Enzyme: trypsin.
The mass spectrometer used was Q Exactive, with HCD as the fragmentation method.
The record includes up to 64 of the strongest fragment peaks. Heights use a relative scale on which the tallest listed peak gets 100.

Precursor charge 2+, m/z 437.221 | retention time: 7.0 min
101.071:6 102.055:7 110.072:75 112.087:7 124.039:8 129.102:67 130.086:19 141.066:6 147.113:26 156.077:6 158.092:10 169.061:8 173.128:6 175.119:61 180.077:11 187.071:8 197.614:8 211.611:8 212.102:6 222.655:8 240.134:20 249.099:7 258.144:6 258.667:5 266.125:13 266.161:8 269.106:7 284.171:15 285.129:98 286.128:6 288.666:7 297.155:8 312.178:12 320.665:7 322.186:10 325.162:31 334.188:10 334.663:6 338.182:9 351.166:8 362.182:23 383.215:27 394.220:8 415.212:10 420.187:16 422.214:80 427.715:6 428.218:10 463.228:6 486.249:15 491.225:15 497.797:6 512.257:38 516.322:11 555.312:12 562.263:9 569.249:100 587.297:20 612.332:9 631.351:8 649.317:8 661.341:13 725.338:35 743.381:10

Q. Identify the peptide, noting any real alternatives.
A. [-17.0265]-QLHEAHR
Conf.: 0.98

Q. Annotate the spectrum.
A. y_1 = 175.119; y_2 = 312.178; y_3 = 383.215; y_4 = 512.257; y_5 = 649.317; y_5 2+ = 325.162; b_3 = 362.182; b_4 = 491.225; b_5 = 562.263; y_1-NH3 = 158.092; a_3 = 334.188; a_4 = 463.228; p-H2O 2+ = 428.218; immonium Q = 101.071; immonium E = 102.055; immonium H = 110.072; immonium R-NH3 = 112.087